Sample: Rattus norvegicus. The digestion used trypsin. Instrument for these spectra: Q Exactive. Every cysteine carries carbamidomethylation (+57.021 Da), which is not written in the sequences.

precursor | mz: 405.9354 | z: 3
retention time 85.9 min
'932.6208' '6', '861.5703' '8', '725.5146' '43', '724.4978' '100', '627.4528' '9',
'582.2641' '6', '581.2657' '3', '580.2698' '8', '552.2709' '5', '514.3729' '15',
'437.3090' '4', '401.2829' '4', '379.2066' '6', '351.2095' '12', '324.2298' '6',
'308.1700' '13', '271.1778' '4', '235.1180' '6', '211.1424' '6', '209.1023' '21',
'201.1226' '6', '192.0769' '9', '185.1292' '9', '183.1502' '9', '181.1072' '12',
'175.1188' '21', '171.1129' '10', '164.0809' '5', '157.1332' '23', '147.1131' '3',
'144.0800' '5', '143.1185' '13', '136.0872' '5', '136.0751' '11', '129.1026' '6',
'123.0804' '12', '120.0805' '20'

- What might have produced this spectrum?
  LAVAHPILLLR [near certain]

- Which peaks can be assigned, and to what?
  143.12: int AV-CO
157.13: a2
171.11: int AV
175.12: y1
181.11: int AH-CO
183.15: int PI-CO
185.13: b2
209.10: int AH
211.14: int PI
235.12: int HP
271.18: y2-NH3
308.17: int VAH
324.23: int PIL
379.21: int AVAH
401.28: y3
514.37: y4
627.45: y5
724.50: y6
861.57: y7
932.62: y8

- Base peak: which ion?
  Peak at m/z 724.4978, assigned y6: the last 6 residues (PILLLR), charge 1+.

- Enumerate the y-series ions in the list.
  y1, y3, y4, y5, y6, y7 and y8.

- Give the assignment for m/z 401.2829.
  The peak at m/z 401.2829 is y3: the last 3 residues (LLR), charge 1+.